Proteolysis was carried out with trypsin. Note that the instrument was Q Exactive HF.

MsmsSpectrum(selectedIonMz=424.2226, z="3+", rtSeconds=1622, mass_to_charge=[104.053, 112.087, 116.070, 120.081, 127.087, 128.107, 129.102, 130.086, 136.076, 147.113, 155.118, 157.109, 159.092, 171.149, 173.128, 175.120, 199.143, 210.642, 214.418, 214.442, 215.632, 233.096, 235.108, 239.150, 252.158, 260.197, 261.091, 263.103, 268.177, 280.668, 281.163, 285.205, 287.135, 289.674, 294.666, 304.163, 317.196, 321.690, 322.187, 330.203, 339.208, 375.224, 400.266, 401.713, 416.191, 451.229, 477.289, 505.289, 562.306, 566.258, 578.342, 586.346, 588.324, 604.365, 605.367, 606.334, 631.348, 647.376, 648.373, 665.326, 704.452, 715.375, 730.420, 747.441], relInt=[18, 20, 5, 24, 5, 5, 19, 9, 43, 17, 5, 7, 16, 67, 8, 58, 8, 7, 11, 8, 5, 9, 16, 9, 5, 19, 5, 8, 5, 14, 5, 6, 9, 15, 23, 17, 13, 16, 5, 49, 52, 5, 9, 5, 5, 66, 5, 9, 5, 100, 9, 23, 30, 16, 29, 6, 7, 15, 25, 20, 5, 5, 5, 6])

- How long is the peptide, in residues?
  It contains 10 residues.

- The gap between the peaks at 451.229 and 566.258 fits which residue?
  Gap: 115.029 | Match: aspartate (D) | Residue mass: 115.027

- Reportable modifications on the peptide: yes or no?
  None.

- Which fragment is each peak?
  y1 at 175.120 | y2 at 304.163 | y3 at 451.229 | y4 at 566.258 | y5 at 665.326 | b2 at 285.205 | b4 at 505.289 | b5 at 606.334 | y1-H2O at 157.109 | y2-NH3 at 287.135 | b2-NH3 at 268.177 | b3-H2O++ at 215.632 | b5-H2O at 588.324 | b5-H2O++ at 294.666 | b7-H2O++ at 401.713 | a5 at 578.342 | imm. R-NH3 at 112.087 | imm. F at 120.081 | imm. Y at 136.076

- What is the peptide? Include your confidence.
  RKYGTVDFER, probability 0.99